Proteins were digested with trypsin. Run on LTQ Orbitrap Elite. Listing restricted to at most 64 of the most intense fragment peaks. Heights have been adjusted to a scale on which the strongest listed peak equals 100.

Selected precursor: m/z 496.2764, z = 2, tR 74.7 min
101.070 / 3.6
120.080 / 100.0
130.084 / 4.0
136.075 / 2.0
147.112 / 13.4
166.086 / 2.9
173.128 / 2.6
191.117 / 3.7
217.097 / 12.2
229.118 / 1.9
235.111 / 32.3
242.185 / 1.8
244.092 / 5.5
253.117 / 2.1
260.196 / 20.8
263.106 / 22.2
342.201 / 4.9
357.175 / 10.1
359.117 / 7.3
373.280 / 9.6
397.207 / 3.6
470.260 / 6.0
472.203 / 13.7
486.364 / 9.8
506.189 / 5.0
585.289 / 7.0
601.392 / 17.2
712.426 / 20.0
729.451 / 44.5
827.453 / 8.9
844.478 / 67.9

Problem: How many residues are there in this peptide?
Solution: Its length is 8 residues.

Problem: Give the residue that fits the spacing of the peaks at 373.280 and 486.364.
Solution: The gap comes to 113.084. The residue that fits is leucine or isoleucine (L/I), residue mass 113.084.

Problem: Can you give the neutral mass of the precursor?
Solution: The m/z less the proton mass (1.00728), all multiplied by 2, is 990.538 Da.

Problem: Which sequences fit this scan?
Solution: FN(deam)QDLILK
Posterior probability: 99%
Next best: none

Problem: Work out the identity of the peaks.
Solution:
y_1 147.112
y_2 260.196
y_3 373.280
y_4 486.364
y_5 601.392
y_6 729.451
y_7 844.478
b_2 263.106
b_4 506.189
y_1-NH3 130.084
y_2-H2O 242.185
y_6-NH3 712.426
y_7-NH3 827.453
a_2 235.111
int. DL 229.118
int. N(deam)Q 244.092
int. DLI 342.201
int. QDL 357.175
int. N(deam)QD 359.117
int. QDLI 470.260
int. N(deam)QDL 472.203
Q immonium 101.070
F immonium 120.080

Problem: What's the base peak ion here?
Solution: The ion observed at m/z 120.080 is F immonium. It represents the immonium ion of phenylalanine.

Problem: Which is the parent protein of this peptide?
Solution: Uncharacterized protein (PSON_ATCC_30995.1.T1030010, A0A8S1QBT4, Paramecium sonneborni), residues 754 to 761.